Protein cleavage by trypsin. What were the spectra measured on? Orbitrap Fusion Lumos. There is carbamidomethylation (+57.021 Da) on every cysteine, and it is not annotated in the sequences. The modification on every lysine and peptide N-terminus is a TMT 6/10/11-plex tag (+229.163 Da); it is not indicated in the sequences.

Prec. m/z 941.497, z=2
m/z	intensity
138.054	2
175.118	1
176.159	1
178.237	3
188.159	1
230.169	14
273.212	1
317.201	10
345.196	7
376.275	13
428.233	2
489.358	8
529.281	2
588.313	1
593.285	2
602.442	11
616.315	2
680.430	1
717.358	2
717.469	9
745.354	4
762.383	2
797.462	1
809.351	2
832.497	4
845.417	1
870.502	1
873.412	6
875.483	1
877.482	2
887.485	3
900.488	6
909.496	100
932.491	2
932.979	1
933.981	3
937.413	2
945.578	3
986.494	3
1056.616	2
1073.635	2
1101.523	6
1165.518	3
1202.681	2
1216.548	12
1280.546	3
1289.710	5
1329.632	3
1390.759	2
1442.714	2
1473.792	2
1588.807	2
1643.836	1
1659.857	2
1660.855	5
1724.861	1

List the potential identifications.
DM[Oxidation]TSEQLDDILK
How sure: 0.99

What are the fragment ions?
- 230.169: cleaved tag
- 317.201: a1
- 345.196: b1
- 376.275: y1
- 428.233: b2-CH4SO
- 489.358: y2
- 529.281: b3-CH4SO
- 602.442: y3
- 616.315: b4-CH4SO
- 717.469: y4
- 745.354: b5-CH4SO
- 809.351: b5
- 832.497: y5
- 873.412: b6-CH4SO
- 909.496: p-CH4SO²⁺
- 932.491: p-H2O²⁺
- 932.979: p-NH3²⁺
- 937.413: b6
- 945.578: y6
- 986.494: b7-CH4SO
- 1056.616: y7-NH3
- 1073.635: y7
- 1101.523: b8-CH4SO
- 1165.518: b8
- 1202.681: y8
- 1216.548: b9-CH4SO
- 1280.546: b9
- 1289.710: y9
- 1329.632: b10-CH4SO
- 1390.759: y10
- 1442.714: b11-CH4SO
- 1473.792: y11-CH4SO

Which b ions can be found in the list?
b1, b5, b6, b8 and b9.